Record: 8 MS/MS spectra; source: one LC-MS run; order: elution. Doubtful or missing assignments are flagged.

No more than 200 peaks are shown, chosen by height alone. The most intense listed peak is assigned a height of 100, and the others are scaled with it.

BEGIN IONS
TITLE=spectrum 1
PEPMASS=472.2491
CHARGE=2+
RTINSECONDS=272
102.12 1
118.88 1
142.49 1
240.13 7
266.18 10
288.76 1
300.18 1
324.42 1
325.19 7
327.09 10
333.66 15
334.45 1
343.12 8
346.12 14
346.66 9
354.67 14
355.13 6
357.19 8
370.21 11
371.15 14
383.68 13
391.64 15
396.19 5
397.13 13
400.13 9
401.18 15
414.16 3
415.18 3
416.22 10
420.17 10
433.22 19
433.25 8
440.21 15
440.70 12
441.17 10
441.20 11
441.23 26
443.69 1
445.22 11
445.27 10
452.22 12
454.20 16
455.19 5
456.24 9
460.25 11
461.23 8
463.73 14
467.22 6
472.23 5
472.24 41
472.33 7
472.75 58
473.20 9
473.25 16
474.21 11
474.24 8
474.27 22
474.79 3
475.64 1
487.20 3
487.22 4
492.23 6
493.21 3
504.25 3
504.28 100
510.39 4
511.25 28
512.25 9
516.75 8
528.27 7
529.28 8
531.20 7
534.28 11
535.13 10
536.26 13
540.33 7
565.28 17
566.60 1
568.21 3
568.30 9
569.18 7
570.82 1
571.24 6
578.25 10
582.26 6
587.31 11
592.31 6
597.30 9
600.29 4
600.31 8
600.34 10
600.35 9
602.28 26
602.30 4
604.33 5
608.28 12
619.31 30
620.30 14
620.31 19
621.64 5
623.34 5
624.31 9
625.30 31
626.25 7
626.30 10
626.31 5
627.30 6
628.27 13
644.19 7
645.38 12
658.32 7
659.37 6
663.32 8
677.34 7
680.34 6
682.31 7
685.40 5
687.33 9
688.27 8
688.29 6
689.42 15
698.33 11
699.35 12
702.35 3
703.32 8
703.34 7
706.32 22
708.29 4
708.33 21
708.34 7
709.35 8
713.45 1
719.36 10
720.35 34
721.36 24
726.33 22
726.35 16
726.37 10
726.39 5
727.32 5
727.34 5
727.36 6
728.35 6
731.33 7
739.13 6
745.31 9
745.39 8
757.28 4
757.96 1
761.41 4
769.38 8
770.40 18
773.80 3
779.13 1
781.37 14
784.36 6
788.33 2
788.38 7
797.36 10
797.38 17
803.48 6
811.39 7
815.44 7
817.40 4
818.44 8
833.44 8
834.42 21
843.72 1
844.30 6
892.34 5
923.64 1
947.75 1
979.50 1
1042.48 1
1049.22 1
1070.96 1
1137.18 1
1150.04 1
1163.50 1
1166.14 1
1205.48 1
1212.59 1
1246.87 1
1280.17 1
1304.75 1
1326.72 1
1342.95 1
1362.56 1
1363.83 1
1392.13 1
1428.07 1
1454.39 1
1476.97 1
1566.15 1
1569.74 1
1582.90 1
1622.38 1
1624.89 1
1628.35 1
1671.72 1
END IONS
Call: unknown

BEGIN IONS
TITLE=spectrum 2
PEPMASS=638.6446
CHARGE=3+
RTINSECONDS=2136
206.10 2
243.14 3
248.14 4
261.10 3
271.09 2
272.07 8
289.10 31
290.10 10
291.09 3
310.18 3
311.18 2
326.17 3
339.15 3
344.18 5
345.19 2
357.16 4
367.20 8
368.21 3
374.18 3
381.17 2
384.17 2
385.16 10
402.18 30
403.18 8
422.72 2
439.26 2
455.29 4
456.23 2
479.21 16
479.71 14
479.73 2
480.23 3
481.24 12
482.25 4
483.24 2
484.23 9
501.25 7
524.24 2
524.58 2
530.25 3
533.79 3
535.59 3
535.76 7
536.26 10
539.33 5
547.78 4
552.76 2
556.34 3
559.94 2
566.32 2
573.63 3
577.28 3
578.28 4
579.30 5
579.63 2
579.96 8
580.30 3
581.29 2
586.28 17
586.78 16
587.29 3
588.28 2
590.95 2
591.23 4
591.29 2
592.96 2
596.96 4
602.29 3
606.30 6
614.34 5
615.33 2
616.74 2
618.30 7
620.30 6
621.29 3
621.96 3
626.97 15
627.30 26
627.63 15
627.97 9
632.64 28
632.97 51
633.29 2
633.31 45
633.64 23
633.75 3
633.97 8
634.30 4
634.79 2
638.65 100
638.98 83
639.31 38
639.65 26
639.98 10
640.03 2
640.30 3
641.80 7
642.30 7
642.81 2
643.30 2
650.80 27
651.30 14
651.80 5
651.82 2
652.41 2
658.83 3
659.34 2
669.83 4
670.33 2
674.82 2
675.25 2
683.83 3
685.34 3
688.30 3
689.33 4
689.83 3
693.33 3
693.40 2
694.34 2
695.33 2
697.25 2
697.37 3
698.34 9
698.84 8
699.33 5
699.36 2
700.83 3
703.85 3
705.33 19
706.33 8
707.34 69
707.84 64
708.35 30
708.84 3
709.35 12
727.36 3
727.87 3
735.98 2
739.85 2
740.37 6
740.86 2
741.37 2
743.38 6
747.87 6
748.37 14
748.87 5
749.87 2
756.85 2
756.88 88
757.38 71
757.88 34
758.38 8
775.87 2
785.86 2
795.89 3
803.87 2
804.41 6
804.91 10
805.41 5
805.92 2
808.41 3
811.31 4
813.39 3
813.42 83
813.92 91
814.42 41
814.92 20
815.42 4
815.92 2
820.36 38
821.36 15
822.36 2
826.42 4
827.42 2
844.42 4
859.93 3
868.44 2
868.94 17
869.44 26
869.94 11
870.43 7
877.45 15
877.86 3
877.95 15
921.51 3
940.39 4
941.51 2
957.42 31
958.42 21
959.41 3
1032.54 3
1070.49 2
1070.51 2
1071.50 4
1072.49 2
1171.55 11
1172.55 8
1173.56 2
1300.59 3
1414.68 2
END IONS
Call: C[Carbamidomethyl]QLVLETLHDSHNGYK
Certainty: moderate, 75%
Other possibilities: -
What each peak is:
638.65 precursor+++
813.92 y14++ isotope
756.88 y13++
638.98 precursor+++ isotope
813.42 y14++
757.38 y13++ isotope
707.34 y12++
707.84 y12++ isotope
632.97 precursor-NH3+++
633.31 precursor-NH3+++ isotope
814.42 y14++ 2nd isotope
820.36 y7+
639.31 precursor+++ 2nd isotope
757.88 y13++ 2nd isotope
957.42 y8+
289.10 b2+
708.35 y12++ 2nd isotope
402.18 b3+
632.64 precursor-H2O+++
650.80 y11++
869.44 y15-NH3++ isotope
639.65 precursor+++ 3rd isotope
633.64 precursor-NH3+++ 2nd isotope
958.42 y8+ isotope
814.92 y14++ 3rd isotope
705.33 y6+
868.94 y15-NH3++
586.28 y10++
586.78 y10++ isotope
479.21 y8++
877.45 y15++
821.36 y7+ isotope
877.95 y15++ isotope
651.30 y11++ isotope
479.71 y8++ isotope
748.37 y13-NH3++
481.24 y4+
1171.55 y10+
869.94 y15-NH3++ 2nd isotope
804.91 y14-NH3++
290.10 b2+ isotope
385.16 b3-NH3+
484.23 b4-NH3+
698.34 y12-H2O++
403.18 b3+ isotope
1172.55 y10+ isotope
272.07 b2-NH3+
758.38 y13++ 3rd isotope
633.97 precursor-NH3+++ 3rd isotope
706.33 y6+ isotope
698.84 y12-H2O++ isotope
367.20 y3+
618.30 y5+
870.43 y15-NH3++ 3rd isotope
641.80 y11-H2O++
535.76 y9++
642.30 y11-H2O++ isotope
501.25 b4+
804.41 y14-H2O++
743.38 b6+
747.87 y13-H2O++
614.34 b5+
344.18 internal LET
940.39 y8-NH3+
547.78 b9++
844.42 b7+
455.29 internal LVLE
482.25 y4+ isotope
826.42 b7-H2O+
1300.59 y11+
374.18 a3+
688.30 y6-NH3+
708.84 y12++ 3rd isotope
326.17 internal LET-H2O
261.10 a2+
577.28 y10-H2O++
310.18 y2+
587.29 y10++ 2nd isotope
368.21 y3+ isotope
640.30 b11-NH3++
243.14 internal LE
1070.51 y9+
271.09 b2-H2O+
1173.56 y10+ 2nd isotope
345.19 internal LET isotope
384.17 b3-H2O+
483.24 b4-H2O+
868.44 y15-H2O++
827.42 b7-H2O+ isotope
822.36 y7+ 2nd isotope

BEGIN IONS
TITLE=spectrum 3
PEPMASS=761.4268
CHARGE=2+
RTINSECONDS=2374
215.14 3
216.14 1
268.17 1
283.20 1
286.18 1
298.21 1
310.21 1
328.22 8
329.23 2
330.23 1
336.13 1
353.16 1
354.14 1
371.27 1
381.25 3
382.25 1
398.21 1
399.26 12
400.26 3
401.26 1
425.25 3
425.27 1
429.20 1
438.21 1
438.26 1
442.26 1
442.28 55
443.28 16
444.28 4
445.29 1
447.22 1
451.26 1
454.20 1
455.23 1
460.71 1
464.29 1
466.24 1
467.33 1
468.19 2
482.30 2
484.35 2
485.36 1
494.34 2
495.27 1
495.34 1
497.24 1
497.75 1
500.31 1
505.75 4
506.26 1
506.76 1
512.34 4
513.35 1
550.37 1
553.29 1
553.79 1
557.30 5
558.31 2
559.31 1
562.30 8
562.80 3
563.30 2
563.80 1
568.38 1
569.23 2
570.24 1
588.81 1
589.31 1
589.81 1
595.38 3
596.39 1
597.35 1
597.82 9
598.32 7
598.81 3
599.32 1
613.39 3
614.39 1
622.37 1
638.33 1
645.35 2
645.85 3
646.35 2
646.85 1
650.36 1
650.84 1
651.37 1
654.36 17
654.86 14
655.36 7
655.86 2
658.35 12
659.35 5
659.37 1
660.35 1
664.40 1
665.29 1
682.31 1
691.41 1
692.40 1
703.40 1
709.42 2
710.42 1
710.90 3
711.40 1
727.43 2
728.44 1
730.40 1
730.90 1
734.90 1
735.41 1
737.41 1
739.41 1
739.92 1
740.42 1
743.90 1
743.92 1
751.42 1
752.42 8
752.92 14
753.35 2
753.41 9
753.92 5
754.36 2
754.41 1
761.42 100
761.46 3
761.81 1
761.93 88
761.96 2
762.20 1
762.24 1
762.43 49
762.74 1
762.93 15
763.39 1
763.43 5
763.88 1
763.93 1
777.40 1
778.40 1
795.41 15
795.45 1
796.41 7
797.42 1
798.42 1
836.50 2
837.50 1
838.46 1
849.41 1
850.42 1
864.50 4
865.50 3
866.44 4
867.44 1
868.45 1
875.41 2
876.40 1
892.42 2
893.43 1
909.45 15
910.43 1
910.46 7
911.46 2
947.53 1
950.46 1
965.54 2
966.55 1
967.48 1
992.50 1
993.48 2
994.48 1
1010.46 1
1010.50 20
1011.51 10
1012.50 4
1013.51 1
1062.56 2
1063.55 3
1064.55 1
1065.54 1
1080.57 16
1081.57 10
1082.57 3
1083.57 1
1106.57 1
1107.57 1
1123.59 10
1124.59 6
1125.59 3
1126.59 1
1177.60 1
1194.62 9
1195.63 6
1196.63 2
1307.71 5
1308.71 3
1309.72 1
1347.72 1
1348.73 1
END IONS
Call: not identified

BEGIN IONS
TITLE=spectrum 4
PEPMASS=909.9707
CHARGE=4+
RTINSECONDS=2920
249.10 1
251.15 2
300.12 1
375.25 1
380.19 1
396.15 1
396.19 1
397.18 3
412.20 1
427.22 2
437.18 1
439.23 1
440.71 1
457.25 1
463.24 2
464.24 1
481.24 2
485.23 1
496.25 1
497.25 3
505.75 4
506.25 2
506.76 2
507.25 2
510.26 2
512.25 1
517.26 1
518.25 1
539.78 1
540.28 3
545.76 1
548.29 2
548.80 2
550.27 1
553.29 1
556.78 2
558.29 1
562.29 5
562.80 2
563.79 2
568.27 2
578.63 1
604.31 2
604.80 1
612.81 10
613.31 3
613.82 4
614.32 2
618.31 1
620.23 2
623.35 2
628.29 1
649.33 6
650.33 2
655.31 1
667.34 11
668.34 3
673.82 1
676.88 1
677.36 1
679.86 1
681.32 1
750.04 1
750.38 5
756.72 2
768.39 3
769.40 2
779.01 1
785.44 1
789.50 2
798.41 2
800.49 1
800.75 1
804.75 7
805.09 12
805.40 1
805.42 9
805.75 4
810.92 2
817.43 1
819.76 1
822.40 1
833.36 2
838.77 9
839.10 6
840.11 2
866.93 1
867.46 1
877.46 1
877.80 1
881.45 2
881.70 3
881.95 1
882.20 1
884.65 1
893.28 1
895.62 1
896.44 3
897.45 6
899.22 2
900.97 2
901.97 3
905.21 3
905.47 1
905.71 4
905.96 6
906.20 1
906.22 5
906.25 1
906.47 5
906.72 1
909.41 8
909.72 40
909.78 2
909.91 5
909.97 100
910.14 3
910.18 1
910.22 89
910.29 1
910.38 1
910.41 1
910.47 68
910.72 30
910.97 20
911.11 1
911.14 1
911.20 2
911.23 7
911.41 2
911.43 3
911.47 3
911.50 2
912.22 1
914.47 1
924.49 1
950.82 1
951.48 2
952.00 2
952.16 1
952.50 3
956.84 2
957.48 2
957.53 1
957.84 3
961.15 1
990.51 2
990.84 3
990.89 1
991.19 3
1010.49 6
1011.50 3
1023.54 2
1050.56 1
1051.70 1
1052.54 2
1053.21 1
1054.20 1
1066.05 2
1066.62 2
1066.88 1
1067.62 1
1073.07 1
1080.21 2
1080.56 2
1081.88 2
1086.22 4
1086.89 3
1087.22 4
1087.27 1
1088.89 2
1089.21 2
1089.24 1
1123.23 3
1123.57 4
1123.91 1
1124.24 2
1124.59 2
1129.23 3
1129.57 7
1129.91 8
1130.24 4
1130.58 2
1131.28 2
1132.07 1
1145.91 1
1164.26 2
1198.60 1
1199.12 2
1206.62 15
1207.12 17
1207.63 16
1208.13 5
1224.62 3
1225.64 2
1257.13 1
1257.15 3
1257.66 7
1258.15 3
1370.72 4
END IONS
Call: LHETSVTQNITPGQNLLGHQDSAQPGIRPGDVAGK via the M+1 peak
Certainty: high, 90%
Other possibilities: -
Chemical formula: C154H251N49O53
What each peak is:
909.97 precursor++++ isotope
910.22 precursor++++ 2nd isotope
909.72 precursor++++
1207.12 y24++ isotope
1207.63 y24++ 2nd isotope
1206.62 y24++
805.09 y24+++ isotope
667.34 b6+
612.81 b11++
805.42 y24+++ 2nd isotope
1257.66 y25++ isotope
1129.57 y22++
804.75 y24+++
1010.49 b9+
905.96 precursor-NH3++++ 2nd isotope
897.45 b8+ isotope
649.33 b6-H2O+
750.38 b7-H2O+
1208.13 y24++ 3rd isotope
562.29 b10++
905.71 precursor-NH3++++ isotope
505.75 b9++
1086.22 y32+++
1370.72 y27++
952.50 b18++
397.18 internal PGQN
1224.62 b11+
896.44 b8+
991.19 y29+++ 2nd isotope
905.21 precursor-H2O++++
990.84 y29+++ isotope
1257.15 y25++
497.25 b9-NH3++
881.70 y34++++ isotope
1258.15 y25++ 2nd isotope
668.34 b6+ isotope
1011.50 b9+ isotope
1129.23 y33+++
613.31 b11++ isotope
768.39 b7+
990.51 y29+++
1023.54 y30+++
568.27 b5+
881.45 y34++++
562.80 b10++ isotope
1066.62 y11+
251.15 b2+
481.24 b4+
798.41 y16++
623.35 internal PGQNLL
604.31 b11-NH3++
769.40 b7+ isotope
1052.54 y31+++
506.25 b9++ isotope
952.00 y19++
463.24 b4-H2O+
650.33 b6-H2O+ isotope
510.26 internal PGQNL
810.92 b15++
956.84 y28+++
550.27 b5-H2O+
1067.62 y11+ isotope
881.95 y34++++ 2nd isotope
866.93 y17++
380.19 b3+
553.29 b10-H2O++
676.88 y14++
905.47 precursor-NH3++++
882.20 y34++++ 3rd isotope

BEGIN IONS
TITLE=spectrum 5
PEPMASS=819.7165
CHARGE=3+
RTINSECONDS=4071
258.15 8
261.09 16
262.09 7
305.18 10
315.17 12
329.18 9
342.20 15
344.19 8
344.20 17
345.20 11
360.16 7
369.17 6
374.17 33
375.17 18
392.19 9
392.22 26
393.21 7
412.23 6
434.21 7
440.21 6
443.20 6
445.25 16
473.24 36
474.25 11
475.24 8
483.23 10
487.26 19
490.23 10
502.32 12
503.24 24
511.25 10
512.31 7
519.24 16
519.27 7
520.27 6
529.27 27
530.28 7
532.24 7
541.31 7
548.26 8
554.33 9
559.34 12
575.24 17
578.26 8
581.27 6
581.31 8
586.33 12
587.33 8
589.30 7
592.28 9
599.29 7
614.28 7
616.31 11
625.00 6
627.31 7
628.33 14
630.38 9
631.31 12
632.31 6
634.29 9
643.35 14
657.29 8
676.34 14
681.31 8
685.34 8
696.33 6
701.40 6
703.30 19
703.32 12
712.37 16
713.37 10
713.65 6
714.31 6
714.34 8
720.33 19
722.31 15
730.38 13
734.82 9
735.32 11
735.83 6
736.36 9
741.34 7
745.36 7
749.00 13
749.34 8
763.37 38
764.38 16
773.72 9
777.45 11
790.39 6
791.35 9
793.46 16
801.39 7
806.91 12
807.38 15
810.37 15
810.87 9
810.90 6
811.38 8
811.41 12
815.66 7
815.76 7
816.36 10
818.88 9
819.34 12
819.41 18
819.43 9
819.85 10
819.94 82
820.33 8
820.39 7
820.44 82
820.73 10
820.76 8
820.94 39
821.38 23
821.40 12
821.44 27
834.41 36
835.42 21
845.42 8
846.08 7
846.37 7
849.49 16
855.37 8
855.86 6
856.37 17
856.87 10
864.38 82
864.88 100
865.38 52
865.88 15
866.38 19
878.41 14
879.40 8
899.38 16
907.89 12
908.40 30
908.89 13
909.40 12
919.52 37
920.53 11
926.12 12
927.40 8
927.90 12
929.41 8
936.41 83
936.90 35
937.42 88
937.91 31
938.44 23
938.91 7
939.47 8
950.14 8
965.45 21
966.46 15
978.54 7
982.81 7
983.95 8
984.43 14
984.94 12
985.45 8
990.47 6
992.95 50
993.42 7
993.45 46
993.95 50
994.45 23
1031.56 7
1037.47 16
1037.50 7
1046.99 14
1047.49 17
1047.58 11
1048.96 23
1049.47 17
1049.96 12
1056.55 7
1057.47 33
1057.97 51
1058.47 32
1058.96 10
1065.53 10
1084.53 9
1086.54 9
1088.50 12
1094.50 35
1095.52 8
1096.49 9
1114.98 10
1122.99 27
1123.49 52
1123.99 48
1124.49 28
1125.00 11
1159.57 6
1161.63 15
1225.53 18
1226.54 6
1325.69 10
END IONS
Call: none found

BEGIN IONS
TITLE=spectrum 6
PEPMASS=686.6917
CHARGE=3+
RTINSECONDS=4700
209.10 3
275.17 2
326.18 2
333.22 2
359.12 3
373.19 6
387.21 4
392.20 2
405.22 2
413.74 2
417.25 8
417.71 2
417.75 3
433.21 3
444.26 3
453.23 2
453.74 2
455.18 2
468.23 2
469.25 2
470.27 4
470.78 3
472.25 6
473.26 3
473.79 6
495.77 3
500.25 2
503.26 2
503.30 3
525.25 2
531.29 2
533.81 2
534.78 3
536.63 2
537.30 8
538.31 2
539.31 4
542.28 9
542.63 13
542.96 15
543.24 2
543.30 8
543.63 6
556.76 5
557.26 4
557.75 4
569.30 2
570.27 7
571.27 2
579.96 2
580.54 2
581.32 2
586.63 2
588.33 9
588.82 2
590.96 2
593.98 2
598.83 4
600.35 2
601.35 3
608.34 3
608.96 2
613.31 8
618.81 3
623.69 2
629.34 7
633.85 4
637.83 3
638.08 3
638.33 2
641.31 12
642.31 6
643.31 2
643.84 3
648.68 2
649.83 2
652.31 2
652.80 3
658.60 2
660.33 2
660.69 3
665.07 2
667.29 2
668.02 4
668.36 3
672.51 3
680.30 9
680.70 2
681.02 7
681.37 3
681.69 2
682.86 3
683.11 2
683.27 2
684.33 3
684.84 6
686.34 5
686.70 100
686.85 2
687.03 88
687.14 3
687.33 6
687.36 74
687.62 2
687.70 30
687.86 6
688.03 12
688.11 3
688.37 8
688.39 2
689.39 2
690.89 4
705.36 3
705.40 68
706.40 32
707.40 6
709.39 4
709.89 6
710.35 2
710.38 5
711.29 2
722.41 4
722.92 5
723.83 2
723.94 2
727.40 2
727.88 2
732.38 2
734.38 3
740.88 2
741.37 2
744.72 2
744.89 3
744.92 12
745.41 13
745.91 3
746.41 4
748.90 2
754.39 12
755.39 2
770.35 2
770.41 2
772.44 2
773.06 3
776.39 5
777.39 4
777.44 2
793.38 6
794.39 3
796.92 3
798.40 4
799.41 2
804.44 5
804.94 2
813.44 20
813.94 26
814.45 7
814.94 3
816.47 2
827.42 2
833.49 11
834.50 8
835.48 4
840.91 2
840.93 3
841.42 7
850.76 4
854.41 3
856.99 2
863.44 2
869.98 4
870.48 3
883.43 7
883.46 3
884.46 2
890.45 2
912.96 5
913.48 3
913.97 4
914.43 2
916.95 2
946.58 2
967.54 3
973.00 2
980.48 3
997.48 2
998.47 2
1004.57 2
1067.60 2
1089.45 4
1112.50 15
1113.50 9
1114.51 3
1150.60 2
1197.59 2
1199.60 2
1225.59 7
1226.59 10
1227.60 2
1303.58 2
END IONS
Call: not identified

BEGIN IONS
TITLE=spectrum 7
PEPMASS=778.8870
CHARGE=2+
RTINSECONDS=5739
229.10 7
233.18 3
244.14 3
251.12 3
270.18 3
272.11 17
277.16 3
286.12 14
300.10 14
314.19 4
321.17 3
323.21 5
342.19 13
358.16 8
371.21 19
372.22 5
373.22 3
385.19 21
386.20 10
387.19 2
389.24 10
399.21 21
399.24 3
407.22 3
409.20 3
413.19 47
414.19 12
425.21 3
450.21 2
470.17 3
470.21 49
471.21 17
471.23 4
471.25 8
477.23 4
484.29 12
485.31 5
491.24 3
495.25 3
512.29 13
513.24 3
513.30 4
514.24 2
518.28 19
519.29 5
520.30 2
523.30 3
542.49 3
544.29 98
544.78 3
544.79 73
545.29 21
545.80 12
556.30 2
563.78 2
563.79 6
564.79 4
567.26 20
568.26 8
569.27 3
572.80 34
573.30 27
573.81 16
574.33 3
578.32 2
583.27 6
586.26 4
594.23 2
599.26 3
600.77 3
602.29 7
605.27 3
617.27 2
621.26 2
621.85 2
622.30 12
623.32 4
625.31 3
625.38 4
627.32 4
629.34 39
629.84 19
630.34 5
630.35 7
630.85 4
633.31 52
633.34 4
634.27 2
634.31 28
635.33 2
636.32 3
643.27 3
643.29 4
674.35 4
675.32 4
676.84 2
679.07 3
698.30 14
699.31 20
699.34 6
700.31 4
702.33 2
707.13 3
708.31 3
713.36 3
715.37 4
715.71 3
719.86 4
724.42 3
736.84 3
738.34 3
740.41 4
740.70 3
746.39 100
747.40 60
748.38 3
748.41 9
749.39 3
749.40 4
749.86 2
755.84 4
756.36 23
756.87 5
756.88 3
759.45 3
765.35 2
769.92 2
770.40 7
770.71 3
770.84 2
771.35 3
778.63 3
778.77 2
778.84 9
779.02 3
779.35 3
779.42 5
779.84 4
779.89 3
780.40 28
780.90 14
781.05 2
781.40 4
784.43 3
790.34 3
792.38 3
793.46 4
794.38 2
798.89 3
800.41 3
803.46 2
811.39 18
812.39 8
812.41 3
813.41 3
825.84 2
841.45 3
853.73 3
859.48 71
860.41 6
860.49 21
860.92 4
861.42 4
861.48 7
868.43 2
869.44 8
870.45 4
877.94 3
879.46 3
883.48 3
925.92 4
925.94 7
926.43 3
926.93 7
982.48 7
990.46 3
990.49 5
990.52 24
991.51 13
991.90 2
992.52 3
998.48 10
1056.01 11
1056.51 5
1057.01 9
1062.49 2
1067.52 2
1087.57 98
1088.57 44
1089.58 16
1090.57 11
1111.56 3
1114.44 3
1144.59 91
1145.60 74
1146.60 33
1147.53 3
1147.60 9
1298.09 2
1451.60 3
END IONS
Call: C[Pyro-carbamidomethyl]GVIGPMLIDEIEK
Certainty: moderate, 70%
Other possibilities: -
What each peak is:
746.39 y6+
1087.57 y9+
544.29 y9++
1144.59 y10+
1145.60 y10+ isotope
544.79 y9++ isotope
859.48 y7+
747.40 y6+ isotope
633.31 y5+
470.21 b5+
413.19 b4+
1088.57 y9+ isotope
629.34 y11++
572.80 y10++
1146.60 y10+ 2nd isotope
634.31 y5+ isotope
573.30 y10++ isotope
990.52 y8+
385.19 a4+
860.49 y7+ isotope
545.29 y9++ 2nd isotope
399.21 internal IGPM
567.26 b6+
518.28 y4+
629.84 y11++ isotope
811.39 b8+
272.11 a3+
573.81 y10++ 2nd isotope
1089.58 y9+ 2nd isotope
698.30 b7+
286.12 internal GPM
300.10 b3+
991.51 y8+ isotope
342.19 internal PML
545.80 y9++ 3rd isotope
414.19 b4+ isotope
386.20 a4+ isotope
389.24 y3+
1147.60 y10+ 3rd isotope
568.26 b6+ isotope
471.25 internal LIDE
358.16 internal IDE
812.39 b8+ isotope
630.35 y11++ 2nd isotope
229.10 internal PM
563.79 y10-H2O++
699.34 internal PMLIDE
519.29 y4+ isotope
630.85 y11++ 3rd isotope
270.18 internal GVI
992.52 y8+ 2nd isotope
520.30 y4+ 2nd isotope

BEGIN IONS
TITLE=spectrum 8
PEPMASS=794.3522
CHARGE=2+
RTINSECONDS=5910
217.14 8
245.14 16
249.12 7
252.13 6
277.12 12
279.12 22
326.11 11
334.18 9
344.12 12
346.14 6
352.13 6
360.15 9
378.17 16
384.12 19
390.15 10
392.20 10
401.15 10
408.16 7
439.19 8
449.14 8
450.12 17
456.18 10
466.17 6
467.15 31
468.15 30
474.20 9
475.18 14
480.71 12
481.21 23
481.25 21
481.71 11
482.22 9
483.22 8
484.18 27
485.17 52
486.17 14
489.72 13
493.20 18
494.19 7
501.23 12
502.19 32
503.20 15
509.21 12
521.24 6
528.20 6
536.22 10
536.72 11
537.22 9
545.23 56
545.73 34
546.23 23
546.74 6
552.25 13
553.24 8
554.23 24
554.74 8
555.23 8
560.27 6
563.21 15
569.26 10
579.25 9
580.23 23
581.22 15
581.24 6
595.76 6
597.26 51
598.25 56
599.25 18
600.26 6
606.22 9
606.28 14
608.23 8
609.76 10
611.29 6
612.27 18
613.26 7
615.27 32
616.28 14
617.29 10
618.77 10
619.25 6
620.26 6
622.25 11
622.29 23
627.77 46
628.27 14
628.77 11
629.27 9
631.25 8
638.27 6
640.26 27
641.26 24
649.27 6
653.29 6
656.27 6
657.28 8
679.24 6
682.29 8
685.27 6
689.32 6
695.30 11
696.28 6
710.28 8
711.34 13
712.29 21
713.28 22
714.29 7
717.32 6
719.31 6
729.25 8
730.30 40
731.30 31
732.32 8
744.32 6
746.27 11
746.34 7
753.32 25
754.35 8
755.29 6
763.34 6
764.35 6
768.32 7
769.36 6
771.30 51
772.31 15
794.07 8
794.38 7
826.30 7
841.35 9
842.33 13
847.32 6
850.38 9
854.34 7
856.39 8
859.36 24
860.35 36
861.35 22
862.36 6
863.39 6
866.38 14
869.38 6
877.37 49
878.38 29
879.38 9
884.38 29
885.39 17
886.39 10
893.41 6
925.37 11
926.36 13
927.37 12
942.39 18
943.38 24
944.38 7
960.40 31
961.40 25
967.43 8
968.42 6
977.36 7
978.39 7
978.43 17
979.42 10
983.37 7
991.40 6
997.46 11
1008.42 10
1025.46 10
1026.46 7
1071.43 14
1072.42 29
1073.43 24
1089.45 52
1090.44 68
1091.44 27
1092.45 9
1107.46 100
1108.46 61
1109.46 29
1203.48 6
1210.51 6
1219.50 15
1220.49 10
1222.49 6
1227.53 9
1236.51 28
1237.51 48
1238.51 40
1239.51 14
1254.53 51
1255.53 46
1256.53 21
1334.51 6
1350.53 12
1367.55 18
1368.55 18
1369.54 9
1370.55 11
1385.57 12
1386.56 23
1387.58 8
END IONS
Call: DNNGTIDFTEFMLA
Certainty: very high, 99%
Other possibilities: -
Chemical formula: C69H102N16O25S
What each peak is:
1107.46 b10+
1090.44 b10-NH3+
1108.46 b10+ isotope
598.25 b6-NH3+
485.17 b5-NH3+
1089.45 b10-H2O+
597.26 b6-H2O+
1254.53 b11+
877.37 b8+
1237.51 b11-NH3+
1255.53 b11+ isotope
730.30 b7+
1238.51 b11-NH3+ isotope
860.35 b8-NH3+
502.19 b5+
615.27 b6+
731.30 b7+ isotope
960.40 b9-H2O+
878.38 b8+ isotope
1109.46 b10+ 2nd isotope
1236.51 b11-H2O+
484.18 b5-H2O+
1091.44 b10-NH3+ isotope
961.40 b9-H2O+ isotope
859.36 b8-H2O+
279.12 internal FM
861.35 b8-NH3+ isotope
713.28 b7-NH3+
712.29 b7-H2O+
1256.53 b11+ 2nd isotope
481.25 y4+
384.12 b4-NH3+
1368.55 b12-NH3+
1367.55 b12-H2O+
493.20 internal DFTE
978.43 b9+
378.17 internal FTE
1239.51 b11-NH3+ 2nd isotope
616.28 b6+ isotope
486.17 b5-NH3+ isotope
711.34 y6+
344.12 b3+
277.12 internal EF
1385.57 b12+
509.21 internal TEFM
326.11 b3-H2O+
1370.55 b12-NH3+ 2nd isotope
617.29 b6+ 2nd isotope
401.15 b4+
390.15 internal EFM-H2O
392.20 internal FML
474.20 a5+
1369.54 b12-NH3+ isotope
334.18 y3+
879.38 b8+ 2nd isotope
1092.45 b10-NH3+ 2nd isotope
360.15 internal FTE-H2O
408.16 internal EFM
494.19 internal DFTE isotope
249.12 internal FT
521.24 internal EFML

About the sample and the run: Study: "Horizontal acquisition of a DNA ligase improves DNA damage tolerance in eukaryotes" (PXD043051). Species: Adineta vaga. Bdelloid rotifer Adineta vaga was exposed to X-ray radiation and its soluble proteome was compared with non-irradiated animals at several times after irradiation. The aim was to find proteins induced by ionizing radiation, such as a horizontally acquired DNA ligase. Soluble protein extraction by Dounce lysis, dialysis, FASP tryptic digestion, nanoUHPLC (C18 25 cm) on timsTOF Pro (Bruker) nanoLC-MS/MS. Recorded for this sample: material: whole animal soluble protein extract. Protease used: trypsin. The spectra were recorded on timsTOF Pro.